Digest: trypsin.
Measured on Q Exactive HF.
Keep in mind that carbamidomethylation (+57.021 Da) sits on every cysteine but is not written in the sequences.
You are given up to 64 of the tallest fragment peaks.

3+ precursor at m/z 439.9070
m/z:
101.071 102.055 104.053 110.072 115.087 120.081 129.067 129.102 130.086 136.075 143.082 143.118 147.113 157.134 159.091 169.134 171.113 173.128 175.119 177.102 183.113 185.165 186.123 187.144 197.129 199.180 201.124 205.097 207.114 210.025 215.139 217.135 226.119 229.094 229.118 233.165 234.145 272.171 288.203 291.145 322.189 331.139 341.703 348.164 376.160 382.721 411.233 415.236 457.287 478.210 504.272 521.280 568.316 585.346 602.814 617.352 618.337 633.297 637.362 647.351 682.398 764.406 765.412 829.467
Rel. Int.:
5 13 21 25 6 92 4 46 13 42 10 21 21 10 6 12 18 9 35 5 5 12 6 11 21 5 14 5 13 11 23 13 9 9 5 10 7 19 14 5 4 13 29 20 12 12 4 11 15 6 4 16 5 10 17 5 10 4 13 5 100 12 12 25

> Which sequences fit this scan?
IGGGGFFPQGKPR
Chance of being right: 0.99

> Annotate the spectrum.
175.119 (y1) | 272.171 (y2) | 457.287 (y4) | 585.346 (y5) | 682.398 (y6) | 341.703 (y6++) | 829.467 (y7) | 415.236 (y7++) | 602.814 (y12++) | 171.113 (b2) | 568.316 (y5-NH3) | 143.118 (a2) | 229.094 (internal GGGG) | 411.233 (internal PQGK) | 101.071 (imm. Q) | 120.081 (imm. F)

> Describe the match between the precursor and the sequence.
The calculated m/z is 439.9069, so the error is +0.2 ppm.

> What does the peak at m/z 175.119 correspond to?
m/z 175.119 corresponds to y1, i.e. the last residue (R), charge 1+.

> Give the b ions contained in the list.
b2.